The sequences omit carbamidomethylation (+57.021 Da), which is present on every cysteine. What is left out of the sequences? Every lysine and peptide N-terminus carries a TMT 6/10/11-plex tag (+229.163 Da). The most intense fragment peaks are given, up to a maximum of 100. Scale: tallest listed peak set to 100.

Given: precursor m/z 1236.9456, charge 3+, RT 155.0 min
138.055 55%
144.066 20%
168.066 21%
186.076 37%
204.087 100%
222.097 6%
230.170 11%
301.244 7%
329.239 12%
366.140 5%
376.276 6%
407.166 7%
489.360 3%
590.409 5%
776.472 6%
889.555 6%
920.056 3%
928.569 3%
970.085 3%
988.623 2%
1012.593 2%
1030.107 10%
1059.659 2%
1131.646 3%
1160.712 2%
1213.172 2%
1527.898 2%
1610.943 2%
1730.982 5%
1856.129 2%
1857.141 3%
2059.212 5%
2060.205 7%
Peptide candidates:
#1 VPGNVTAVLGETLK, glycosylated (about 1851 Da of glycan, composition uncertain), taking the precursor as the M+2 isotope peak, probability 90%
Assignments:
HexNAc oxonium 204.087
HexNAc fragment oxonium 138.055
HexNAc-H2O oxonium 186.076
HexNAc-2H2O oxonium 168.066
HexNAc fragment oxonium 144.066
b1 329.239
cleaved tag 230.170
Y1++ 1030.107
Y1 M+1 2060.205
a1 301.244
y1 376.276
y5 776.472
y6 889.555
y3 590.409
HexHexNAc oxonium 366.140
Y1 2059.212
Y2++ 1131.646
Y0 M+1 1857.141
y2 489.360
Y0++ 928.569
y7 988.623
y9 1160.712
y8 1059.659
y13 1527.898
Y0 1856.129

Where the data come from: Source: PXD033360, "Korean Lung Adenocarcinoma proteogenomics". In terms of species, the sample is from Homo sapiens. Sample details: material: lung tissue; clinical group: never-smoker lung adenocarcinoma without EGFR or ALK alteration; extract: tryptic peptides, high-pH reversed-phase fraction, global proteome; fraction: 6. The digesting enzyme was trypsin. Note that the data were acquired on Q Exactive with HCD fragmentation.